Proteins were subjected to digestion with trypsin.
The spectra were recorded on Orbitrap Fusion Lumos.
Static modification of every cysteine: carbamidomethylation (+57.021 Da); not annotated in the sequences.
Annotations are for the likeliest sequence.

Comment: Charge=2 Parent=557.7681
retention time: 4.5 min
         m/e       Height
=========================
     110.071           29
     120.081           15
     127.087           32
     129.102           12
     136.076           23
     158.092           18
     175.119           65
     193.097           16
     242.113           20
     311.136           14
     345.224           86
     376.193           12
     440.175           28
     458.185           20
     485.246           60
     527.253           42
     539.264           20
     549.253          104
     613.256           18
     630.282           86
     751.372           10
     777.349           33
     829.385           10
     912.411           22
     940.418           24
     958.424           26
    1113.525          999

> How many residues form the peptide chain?
Residues: 8.

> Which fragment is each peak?
175.12 [y1 +R]; 485.25 [y3 +FY]; 829.39 [y6 +QTD]; 958.42 [y7 +E]; 630.28 [b5]; 777.35 [b6 +F]; 940.42 [b7 +Y]; 158.09 [y1-NH3]; 613.26 [b5-NH3]; 549.25 [prec-NH3^2]; 120.08 [imm F]; 136.08 [imm Y]

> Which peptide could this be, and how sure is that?
REQTDFYR (firm)